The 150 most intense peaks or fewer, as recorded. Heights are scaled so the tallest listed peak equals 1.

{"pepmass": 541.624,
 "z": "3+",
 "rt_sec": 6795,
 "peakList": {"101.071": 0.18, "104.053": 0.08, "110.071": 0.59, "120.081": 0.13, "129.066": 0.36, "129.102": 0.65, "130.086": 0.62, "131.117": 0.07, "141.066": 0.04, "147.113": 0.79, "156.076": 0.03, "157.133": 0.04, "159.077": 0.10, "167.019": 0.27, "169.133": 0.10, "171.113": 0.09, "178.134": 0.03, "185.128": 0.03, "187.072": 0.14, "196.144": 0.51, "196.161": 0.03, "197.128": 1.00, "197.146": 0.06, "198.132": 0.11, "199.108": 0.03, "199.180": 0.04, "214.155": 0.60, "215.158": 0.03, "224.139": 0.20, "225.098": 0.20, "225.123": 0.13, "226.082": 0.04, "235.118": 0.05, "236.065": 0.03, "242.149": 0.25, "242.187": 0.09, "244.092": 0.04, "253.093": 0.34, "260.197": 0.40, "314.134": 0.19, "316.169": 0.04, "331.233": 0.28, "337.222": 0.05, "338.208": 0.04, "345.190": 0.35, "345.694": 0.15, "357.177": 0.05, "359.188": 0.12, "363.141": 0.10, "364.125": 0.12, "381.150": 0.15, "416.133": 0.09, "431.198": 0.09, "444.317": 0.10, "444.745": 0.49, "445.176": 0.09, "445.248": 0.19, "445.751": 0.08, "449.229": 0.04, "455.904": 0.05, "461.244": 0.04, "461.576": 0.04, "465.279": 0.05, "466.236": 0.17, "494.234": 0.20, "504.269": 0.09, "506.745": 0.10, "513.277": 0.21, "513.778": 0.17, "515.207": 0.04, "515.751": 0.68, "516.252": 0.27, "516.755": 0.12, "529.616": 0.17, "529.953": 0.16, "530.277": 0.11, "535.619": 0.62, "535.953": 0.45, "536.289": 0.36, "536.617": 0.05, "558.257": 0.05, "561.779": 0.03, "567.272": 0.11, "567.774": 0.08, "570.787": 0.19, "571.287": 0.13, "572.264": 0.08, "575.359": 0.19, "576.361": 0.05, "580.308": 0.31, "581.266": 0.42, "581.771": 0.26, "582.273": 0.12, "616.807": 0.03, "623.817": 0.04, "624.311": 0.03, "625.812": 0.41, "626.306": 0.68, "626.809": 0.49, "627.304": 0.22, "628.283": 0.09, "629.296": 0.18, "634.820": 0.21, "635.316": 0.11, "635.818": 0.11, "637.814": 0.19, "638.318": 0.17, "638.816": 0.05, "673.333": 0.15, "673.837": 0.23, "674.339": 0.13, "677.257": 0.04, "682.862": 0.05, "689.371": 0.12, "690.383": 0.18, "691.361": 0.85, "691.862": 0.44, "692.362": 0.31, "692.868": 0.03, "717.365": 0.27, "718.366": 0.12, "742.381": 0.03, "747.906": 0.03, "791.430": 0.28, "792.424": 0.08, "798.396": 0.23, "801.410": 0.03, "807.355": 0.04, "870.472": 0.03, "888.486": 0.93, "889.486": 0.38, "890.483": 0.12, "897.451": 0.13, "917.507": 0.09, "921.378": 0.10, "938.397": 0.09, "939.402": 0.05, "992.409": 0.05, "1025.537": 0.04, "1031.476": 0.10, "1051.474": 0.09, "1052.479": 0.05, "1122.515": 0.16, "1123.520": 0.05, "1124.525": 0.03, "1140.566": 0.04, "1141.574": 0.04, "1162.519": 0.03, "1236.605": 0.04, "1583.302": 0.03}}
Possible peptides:
#1 QILQDHPTDMLALK (99%)
Modifications: none
Calculated mass: 1621.8498 Da
Explained intensity: 74%
Bonds covered: 13 of 13
Identified fragments:
| m/z | ion |
|---|---|
| 147.113 | y1 |
| 260.197 | y2 |
| 331.233 | y3 |
| 444.317 | y4 |
| 575.359 | y5 |
| 690.383 | y6 |
| 791.430 | y7 |
| 888.486 | y8 |
| 444.745 | y8^2+ |
| 1025.537 | y9 |
| 513.277 | y9^2+ |
| 1140.566 | y10 |
| 570.787 | y10^2+ |
| 634.820 | y11^2+ |
| 691.361 | y12^2+ |
| 461.244 | y12^3+ |
| 747.906 | y13^2+ |
| 242.149 | b2 |
| 129.102 | y1-H2O |
| 130.086 | y1-NH3 |
| 242.187 | y2-H2O |
| 870.472 | y8-H2O |
| 504.269 | y9-H2O^2+ |
| 561.779 | y10-H2O^2+ |
| 625.812 | y11-H2O^2+ |
| 626.306 | y11-NH3^2+ |
| 224.139 | b2-H2O |
| 225.123 | b2-NH3 |
| 337.222 | b3-H2O |
| 338.208 | b3-NH3 |
| 465.279 | b4-H2O |
| 580.308 | b5-H2O |
| 717.365 | b6-H2O |
| 359.188 | b6-H2O^2+ |
| 1031.476 | b9-NH3 |
| 515.751 | b9-H2O^2+ |
| 1162.519 | b10-NH3 |
| 581.266 | b10-H2O^2+ |
| 637.814 | b11-H2O^2+ |
| 673.333 | b12-H2O^2+ |
| 101.071 | a1 |
| 214.155 | a2 |
| 535.619 | precursor-H2O^3+ |
| 157.133 | internal LA-CO |
| 171.113 | internal PT-CO |
| 185.128 | internal LA |
| 199.108 | internal PT |
| 225.098 | internal DH-CO |
| 235.118 | internal HP |
| 244.092 | internal QD |
| 253.093 | internal DH |
| 314.134 | internal PTD |
| 316.169 | internal MLA |
| 357.177 | internal LQD |
| 381.150 | internal QDH |
| 431.198 | internal DMLA |
| 445.176 | internal PTDM |
| 494.234 | internal LQDH |
| 558.257 | internal PTDML |
| 629.296 | internal PTDMLA |
| 104.053 | M immonium |
| 110.071 | H immonium |
| 215.158 | a2 iso1 |
| 445.248 | y8^2+ iso1 |
| 445.751 | y8^2+ iso2 |
| 461.576 | y12^3+ iso1 |
| 513.778 | y9^2+ iso1 |
| 516.252 | b9-H2O^2+ iso1 |
| 516.755 | b9-H2O^2+ iso2 |
| 535.953 | precursor-H2O^3+ iso1 |
| 536.289 | precursor-H2O^3+ iso2 |
| 571.287 | y10^2+ iso1 |
| 576.361 | y5 iso1 |
| 581.771 | b10-H2O^2+ iso1 |
| 582.273 | b10-H2O^2+ iso2 |
| 626.809 | y11-NH3^2+ iso1 |
| 635.316 | y11^2+ iso1 |
| 635.818 | y11^2+ iso2 |
| 638.318 | b11-H2O^2+ iso1 |
| 638.816 | b11-H2O^2+ iso2 |
| 673.837 | b12-H2O^2+ iso1 |
| 674.339 | b12-H2O^2+ iso2 |
| 691.862 | y12^2+ iso1 |
| 692.362 | y12^2+ iso2 |
| 692.868 | y12^2+ iso3 |
| 718.366 | b6-H2O iso1 |
| 889.486 | y8 iso1 |
| 890.483 | y8 iso2 |
| 1141.574 | y10 iso1 |

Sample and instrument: Source species: Homo sapiens. For these spectra the fragmentation method was HCD.